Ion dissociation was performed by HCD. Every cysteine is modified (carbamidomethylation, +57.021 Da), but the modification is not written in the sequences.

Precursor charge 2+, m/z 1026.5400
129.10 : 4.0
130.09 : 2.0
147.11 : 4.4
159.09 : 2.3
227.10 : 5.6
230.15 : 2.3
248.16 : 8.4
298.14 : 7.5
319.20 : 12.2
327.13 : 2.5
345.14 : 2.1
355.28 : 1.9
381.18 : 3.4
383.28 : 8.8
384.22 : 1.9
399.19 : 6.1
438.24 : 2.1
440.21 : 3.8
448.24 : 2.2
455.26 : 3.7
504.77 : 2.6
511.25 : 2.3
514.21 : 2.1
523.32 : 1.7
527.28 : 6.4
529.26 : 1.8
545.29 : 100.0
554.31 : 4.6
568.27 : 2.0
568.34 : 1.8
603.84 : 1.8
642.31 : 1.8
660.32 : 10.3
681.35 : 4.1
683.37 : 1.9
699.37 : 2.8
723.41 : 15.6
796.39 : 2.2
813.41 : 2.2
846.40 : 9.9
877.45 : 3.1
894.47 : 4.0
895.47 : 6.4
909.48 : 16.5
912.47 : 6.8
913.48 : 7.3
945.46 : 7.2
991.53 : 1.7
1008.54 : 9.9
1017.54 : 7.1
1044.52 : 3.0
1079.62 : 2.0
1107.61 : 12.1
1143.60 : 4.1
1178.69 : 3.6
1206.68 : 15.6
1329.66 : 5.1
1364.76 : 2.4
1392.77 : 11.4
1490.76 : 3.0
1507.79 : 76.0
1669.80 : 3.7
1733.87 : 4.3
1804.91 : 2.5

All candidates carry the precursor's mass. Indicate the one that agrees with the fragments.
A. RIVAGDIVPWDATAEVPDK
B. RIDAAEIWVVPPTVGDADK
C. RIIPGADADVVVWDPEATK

Candidate C, RIIPGADADVVVWDPEATK.

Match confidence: very strong
Labelled peaks:
| m/z | ion |
|---|---|
| 147.11 | y1 |
| 248.16 | y2 |
| 319.20 | y3 |
| 448.24 | y4 |
| 545.29 | y5 |
| 660.32 | y6 |
| 846.40 | y7 |
| 945.46 | y8 |
| 1044.52 | y9 |
| 1143.60 | y10 |
| 1329.66 | y12 |
| 1669.80 | y16 |
| 383.28 | b3 |
| 723.41 | b7 |
| 909.48 | b9 |
| 1008.54 | b10 |
| 504.77 | b10++ |
| 1107.61 | b11 |
| 554.31 | b11++ |
| 1206.68 | b12 |
| 603.84 | b12++ |
| 1392.77 | b13 |
| 1507.79 | b14 |
| 1733.87 | b16 |
| 1804.91 | b17 |
| 129.10 | y1-H2O |
| 130.09 | y1-NH3 |
| 230.15 | y2-H2O |
| 527.28 | y5-H2O |
| 642.31 | y6-H2O |
| 1490.76 | b14-NH3 |
| 355.28 | a3 |
| 1079.62 | a11 |
| 1178.69 | a12 |
| 1364.76 | a13 |
| 1017.54 | prec-H2O++ |
| 227.10 | int(PE) |
| 298.14 | int(PEA) |
| 399.19 | int(PEAT) |
| 159.09 | W immonium |